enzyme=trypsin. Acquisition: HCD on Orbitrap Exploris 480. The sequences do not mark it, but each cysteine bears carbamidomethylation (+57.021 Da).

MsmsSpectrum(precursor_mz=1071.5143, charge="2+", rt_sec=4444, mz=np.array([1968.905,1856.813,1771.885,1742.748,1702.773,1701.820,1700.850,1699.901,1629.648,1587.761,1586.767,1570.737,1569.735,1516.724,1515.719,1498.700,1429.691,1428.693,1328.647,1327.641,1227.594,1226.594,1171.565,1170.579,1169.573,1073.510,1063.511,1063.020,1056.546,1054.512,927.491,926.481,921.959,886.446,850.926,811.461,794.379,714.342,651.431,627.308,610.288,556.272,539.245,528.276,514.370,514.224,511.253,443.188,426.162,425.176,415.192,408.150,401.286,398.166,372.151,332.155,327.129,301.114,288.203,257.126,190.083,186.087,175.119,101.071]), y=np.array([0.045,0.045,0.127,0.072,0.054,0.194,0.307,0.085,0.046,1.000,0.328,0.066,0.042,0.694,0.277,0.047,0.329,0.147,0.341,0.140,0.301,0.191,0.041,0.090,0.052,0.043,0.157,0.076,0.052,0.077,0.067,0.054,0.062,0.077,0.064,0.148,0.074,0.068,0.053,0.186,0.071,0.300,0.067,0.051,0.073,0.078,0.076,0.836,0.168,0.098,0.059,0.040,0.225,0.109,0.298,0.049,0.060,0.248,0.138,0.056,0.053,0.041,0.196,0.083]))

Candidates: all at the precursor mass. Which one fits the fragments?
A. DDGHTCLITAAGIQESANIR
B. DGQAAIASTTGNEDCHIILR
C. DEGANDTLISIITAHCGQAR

Best fit: B

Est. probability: 99%
Annotation: 175.119 y1, 288.203 y2, 401.286 y3, 514.370 y4, 651.431 y5, 811.461 y6, 926.481 y7, 1169.573 y9, 1226.594 y10, 1327.641 y11, 1428.693 y12, 1515.719 y13, 1586.767 y14, 301.114 b3, 372.151 b4, 443.188 b5, 556.272 b6, 627.308 b7, 714.342 b8, 1498.700 y13-NH3, 1569.735 y14-NH3, 425.176 b5-H2O, 426.162 b5-NH3, 539.245 b6-NH3, 610.288 b7-NH3, 415.192 a5, 528.276 a6, 186.087 GQ internal, 257.126 GQA internal, 101.071 Q immonium, 1570.737 y14-NH3 M+1